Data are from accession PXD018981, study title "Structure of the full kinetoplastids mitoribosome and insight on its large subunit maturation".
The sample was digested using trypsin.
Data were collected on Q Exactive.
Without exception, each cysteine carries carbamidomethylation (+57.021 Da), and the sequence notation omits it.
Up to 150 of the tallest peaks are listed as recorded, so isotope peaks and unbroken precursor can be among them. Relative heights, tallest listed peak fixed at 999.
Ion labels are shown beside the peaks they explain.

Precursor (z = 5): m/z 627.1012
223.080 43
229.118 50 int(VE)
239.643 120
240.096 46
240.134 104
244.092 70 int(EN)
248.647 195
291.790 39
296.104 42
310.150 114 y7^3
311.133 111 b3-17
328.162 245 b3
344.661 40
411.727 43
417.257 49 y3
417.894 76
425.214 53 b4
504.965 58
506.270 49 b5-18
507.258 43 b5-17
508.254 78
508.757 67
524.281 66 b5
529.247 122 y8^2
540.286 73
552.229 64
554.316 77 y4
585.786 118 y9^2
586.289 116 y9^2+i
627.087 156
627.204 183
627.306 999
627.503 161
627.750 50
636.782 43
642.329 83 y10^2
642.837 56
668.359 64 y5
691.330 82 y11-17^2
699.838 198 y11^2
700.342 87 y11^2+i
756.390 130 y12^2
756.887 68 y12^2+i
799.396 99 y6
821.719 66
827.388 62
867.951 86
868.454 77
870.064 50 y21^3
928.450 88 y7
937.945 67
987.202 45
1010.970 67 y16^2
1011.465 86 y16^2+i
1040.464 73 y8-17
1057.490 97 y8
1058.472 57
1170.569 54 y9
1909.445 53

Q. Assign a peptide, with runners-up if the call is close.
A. {"QAQPVENESKFCAMLDLLEEMNHRNK": "secure, 99%"}

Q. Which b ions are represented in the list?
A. b3, b4 and b5.

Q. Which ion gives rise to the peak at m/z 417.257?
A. What appears at m/z 417.257 is y3, namely the last 3 residues (RNK), charge 1+.

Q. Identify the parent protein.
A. Uncharacterized protein (ECC02_006179, A0A7J6Y3S5, Trypanosoma cruzi), residues 161 to 186 (other genes whose proteins hold it: 2).